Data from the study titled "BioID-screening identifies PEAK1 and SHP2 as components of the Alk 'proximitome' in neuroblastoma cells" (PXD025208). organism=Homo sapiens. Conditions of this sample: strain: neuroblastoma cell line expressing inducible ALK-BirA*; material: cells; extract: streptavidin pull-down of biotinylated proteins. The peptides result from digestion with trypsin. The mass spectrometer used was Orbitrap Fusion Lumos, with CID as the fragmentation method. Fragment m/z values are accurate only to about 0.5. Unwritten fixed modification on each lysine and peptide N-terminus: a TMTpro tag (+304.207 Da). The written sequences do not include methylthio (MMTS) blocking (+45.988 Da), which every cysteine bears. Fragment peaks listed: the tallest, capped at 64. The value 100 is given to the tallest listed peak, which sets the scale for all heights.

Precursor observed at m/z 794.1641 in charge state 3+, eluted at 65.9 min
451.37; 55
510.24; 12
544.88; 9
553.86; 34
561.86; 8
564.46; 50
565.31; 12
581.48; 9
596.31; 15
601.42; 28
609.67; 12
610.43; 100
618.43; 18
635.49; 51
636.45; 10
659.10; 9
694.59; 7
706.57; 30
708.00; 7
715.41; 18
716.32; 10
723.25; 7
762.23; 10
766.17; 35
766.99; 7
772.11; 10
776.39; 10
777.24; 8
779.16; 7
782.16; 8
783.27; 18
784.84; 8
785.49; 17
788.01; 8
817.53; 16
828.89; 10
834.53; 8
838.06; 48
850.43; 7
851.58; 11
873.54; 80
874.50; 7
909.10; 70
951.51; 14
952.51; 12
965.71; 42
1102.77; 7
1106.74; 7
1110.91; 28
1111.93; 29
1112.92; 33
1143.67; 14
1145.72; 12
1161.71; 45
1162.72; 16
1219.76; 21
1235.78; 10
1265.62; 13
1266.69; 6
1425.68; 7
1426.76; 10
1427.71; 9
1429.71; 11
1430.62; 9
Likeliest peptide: no peptide assigned